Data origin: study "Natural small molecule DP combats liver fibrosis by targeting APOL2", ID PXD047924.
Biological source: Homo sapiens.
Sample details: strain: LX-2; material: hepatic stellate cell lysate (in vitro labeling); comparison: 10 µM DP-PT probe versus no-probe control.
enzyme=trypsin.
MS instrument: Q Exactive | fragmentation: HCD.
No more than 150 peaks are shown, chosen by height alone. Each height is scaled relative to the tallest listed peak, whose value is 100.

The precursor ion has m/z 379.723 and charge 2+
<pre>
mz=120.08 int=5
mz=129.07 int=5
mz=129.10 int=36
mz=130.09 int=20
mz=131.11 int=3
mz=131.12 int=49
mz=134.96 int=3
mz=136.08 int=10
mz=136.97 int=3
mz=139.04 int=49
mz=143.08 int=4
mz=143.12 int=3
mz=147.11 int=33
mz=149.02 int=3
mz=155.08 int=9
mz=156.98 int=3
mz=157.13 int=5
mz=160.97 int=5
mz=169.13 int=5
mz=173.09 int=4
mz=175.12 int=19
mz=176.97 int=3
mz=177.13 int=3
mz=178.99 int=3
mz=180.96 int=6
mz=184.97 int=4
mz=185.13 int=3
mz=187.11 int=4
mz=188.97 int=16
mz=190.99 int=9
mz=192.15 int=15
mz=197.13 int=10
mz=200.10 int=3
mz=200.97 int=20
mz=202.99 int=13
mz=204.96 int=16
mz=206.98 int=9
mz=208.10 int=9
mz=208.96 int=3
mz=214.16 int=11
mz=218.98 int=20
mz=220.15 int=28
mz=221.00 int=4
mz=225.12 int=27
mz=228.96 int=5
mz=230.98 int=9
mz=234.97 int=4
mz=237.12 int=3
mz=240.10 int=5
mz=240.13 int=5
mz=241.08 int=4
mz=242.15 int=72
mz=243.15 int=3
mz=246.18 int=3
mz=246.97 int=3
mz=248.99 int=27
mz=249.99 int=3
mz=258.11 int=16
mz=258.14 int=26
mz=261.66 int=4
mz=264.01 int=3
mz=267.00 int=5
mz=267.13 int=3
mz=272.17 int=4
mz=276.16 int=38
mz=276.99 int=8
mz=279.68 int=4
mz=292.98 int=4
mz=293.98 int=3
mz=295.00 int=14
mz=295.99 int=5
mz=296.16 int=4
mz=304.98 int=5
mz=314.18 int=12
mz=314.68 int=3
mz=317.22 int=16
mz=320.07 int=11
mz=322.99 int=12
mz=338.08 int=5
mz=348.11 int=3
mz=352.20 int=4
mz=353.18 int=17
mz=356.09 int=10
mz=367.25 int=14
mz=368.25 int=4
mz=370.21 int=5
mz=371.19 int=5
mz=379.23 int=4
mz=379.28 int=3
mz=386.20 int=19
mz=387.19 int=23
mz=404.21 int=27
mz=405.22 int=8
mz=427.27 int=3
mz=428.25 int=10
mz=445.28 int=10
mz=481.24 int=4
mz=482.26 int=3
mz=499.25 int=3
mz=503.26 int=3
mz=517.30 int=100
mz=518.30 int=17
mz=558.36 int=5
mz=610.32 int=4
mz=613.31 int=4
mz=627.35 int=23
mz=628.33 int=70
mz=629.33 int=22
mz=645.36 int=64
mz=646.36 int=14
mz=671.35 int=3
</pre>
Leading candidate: LQEAAVK
Reliability: fairly high
Not ruled out: IQALGEK (very low)
Mods: none | Theoretical neutral mass: 757.4334 Da | Measured neutral mass: 757.431 Da | Stretches of unproven order: none
Fragment assignments (best match): 129.10: y1-H2O, 130.09: y1-NH3, 147.11: y1, 214.16: a2, 225.12: b2-NH3, 242.15: b2, 243.15: b2 iso1, 246.18: y2, 314.18: y6-H2O^2, 314.68: y6-H2O^2 iso1, 317.22: y3, 353.18: b3-H2O, 371.19: b3, 517.30: y5, 518.30: y5 iso1, 627.35: y6-H2O, 628.33: y6-NH3, 629.33: y6-NH3 iso1, 645.36: y6, 646.36: y6 iso1